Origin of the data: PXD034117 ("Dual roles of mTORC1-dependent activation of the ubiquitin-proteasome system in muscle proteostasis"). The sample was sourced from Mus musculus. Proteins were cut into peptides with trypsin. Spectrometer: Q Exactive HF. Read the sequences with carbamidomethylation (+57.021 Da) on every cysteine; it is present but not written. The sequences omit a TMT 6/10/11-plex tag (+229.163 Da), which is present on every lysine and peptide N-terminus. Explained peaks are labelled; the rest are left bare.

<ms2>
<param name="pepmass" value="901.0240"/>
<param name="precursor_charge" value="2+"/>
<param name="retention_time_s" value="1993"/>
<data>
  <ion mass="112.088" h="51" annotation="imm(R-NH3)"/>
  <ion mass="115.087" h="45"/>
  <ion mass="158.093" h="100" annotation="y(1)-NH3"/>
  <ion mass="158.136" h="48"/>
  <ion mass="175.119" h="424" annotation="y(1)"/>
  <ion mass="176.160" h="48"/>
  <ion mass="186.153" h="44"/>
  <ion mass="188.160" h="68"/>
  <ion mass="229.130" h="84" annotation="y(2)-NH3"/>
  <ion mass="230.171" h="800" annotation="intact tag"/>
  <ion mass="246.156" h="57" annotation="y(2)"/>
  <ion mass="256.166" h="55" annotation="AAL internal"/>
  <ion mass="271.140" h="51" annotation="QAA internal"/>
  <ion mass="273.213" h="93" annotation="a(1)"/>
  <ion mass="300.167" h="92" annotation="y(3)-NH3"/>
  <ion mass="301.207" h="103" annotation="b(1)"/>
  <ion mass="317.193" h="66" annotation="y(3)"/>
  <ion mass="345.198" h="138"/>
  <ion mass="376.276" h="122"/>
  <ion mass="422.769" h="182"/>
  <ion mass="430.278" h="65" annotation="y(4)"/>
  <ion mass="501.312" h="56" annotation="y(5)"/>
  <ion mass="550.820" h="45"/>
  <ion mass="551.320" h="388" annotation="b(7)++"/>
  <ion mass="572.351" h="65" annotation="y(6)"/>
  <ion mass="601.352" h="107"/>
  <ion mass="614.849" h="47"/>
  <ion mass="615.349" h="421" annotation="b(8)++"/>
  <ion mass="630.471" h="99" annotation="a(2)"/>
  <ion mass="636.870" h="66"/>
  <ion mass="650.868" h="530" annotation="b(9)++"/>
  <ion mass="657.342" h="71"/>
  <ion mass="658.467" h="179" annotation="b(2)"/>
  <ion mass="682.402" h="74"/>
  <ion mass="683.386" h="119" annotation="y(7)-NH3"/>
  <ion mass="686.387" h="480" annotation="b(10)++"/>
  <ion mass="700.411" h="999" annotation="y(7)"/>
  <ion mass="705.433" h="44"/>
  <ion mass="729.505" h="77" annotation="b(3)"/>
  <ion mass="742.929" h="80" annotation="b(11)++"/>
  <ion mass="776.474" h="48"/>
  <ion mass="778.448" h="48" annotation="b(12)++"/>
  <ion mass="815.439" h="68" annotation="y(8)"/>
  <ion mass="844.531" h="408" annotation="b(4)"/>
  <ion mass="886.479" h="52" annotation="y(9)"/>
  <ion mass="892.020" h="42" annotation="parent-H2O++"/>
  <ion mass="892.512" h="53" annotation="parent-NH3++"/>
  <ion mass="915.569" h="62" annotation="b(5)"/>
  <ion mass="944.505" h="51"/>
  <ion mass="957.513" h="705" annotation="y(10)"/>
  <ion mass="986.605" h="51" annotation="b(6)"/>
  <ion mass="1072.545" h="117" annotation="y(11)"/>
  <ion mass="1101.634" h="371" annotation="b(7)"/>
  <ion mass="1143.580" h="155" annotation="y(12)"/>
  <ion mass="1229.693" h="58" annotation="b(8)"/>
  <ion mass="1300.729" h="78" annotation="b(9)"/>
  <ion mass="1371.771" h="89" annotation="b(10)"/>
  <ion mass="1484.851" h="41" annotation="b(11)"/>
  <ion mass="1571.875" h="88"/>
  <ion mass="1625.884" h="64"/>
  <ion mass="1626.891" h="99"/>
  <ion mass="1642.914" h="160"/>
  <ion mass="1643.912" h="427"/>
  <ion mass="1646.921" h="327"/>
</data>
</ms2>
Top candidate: AKADAADQAALAAR
Reliability: almost certain
PTMs: only the fixed ones
Chemical formula: C71[13C]8H135N21[15N]2O24
Calculated monoisotopic mass: 1800.0259 Da
Precursor mass error: +4.2 ppm
From protein: Junctophilin-1 (Jph1, Q9ET80)
Protein positions: 386-399
Measured neutral mass: 1800.033 Da
Residues the ladder does not order: none